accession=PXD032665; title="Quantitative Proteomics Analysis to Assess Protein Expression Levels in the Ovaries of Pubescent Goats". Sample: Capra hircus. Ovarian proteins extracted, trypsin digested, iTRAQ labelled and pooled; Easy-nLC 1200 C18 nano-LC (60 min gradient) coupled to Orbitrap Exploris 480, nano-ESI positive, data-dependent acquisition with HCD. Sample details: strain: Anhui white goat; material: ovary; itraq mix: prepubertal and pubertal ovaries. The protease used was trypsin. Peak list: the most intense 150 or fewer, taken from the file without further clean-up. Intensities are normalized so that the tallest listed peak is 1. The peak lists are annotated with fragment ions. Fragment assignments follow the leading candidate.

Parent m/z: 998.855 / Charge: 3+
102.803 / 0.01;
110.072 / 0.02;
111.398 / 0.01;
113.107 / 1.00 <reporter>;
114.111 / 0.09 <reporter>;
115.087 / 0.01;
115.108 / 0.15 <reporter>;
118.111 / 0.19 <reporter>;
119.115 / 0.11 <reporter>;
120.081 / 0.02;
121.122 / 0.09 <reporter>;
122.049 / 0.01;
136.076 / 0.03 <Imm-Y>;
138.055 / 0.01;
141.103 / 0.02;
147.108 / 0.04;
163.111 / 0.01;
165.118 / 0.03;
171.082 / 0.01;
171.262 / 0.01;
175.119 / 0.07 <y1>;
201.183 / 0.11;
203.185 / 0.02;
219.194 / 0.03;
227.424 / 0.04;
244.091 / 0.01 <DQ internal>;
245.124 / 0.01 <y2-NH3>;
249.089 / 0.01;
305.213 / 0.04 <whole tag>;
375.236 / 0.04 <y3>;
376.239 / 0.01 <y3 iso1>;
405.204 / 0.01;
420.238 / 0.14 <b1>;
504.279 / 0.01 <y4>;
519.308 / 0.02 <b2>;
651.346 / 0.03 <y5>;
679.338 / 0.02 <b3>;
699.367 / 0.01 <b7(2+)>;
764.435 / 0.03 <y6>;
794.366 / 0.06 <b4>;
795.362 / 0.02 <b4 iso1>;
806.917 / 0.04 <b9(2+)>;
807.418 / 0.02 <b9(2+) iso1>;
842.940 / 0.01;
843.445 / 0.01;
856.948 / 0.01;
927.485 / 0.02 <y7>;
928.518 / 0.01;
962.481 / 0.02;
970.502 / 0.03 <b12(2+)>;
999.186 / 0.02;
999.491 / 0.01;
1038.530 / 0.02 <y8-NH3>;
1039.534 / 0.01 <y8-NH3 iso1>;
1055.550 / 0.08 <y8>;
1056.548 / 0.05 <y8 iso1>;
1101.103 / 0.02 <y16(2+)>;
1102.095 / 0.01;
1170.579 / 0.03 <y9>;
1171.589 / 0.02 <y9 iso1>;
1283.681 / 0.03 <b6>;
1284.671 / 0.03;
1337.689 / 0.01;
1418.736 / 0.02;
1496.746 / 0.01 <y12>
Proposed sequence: [iTRAQ8plex]-DVC[Carbamidomethyl]DK[iTRAQ8plex]GNTNVLDQYIFELSR (prob. 99%)
Theoretical neutral mass: 2993.5378 Da
Intensity explained: 80%
Taxon: Capra hircus
Measured neutral mass: 2993.543 Da
Residues whose order the peaks leave open: K5-G6, V10-L11, L18-S19